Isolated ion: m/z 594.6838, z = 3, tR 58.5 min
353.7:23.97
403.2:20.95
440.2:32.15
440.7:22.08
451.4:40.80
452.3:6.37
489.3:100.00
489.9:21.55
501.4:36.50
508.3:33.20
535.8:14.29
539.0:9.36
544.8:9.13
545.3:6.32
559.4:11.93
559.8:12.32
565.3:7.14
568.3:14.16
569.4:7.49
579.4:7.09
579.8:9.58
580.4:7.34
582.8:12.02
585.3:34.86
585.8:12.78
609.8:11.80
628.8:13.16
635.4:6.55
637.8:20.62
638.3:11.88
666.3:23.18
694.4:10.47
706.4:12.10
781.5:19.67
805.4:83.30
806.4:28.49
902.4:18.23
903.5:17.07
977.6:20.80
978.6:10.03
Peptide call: [+304.2071]-TYHVPVSVSGK[+304.2071]
Assignment confidence: 0.99
Molecular formula: C69[13C]14H134N16[15N]4O22
Monoisotopic mass: 1781.0333 Da
Matched intensity: 75%
Bonds covered: 7 of 10
From protein: Putative secreted protein (KY5_0310c, A0A291Q1F6)
Protein positions: 707-717
Taxon: Streptomyces formicae
Precursor neutral mass: 1781.030 Da
Peak identities: 353.7 [b3^2], 403.2 [b4^2], 440.7 [y6^2], 451.4 [y1], 452.3 [y1 isotope], 489.3 [y7^2], 501.4 [b6^2], 508.3 [y2], 535.8 [b7-H2O^2], 539.0 [y8^2], 544.8 [b7^2], 585.3 [b8-H2O^2], 628.8 [b9-H2O^2], 637.8 [b9^2], 666.3 [b10^2], 694.4 [y4], 706.4 [b3], 781.5 [y5], 805.4 [b4], 806.4 [b4 isotope], 902.4 [b5], 977.6 [y7], 978.6 [y7 isotope]

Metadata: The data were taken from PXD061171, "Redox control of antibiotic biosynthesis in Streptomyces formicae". The analysed material came from Streptomyces formicae. Sample details: material: whole-cell biomass; medium: SFM agar; time: 5 days growth. enzyme=trypsin. Fragmentation by CID; spectra measured on Orbitrap Eclipse. Expect fragment mass errors of up to 0.5 m/z.